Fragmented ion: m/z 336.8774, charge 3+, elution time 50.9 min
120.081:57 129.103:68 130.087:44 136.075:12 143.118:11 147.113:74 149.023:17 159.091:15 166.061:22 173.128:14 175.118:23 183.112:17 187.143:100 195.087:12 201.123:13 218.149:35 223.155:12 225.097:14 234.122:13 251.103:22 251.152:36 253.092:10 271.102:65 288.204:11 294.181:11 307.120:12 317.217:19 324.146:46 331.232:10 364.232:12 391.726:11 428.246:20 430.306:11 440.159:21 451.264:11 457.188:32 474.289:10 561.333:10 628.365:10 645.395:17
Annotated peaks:
147.113	y1
218.149	y2
317.217	y3
645.395	y6
391.726	y7++
364.232	b3
451.264	b4
129.103	y1-H2O
130.087	y1-NH3
201.123	y2-NH3
428.246	y4-NH3
628.365	y6-NH3
Sequence: LLHSLQVAK
Posterior probability: 0.99
Elemental formula: C46H81N13O12
Error: -2.4 ppm
Share of listed intensity explained: 34%
Bonds covered: 6 of 8
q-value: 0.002

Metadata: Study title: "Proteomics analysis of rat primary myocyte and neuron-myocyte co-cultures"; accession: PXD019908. Sample species: Rattus norvegicus. Sample conditions: material: neonatal cardiomyocyte and sympathetic neuron co-culture cells; treatment: co-culture with sympathetic stellate neurons. Proteins were proteolysed with trypsin. The mass spectrometer used for acquisition was Q Exactive.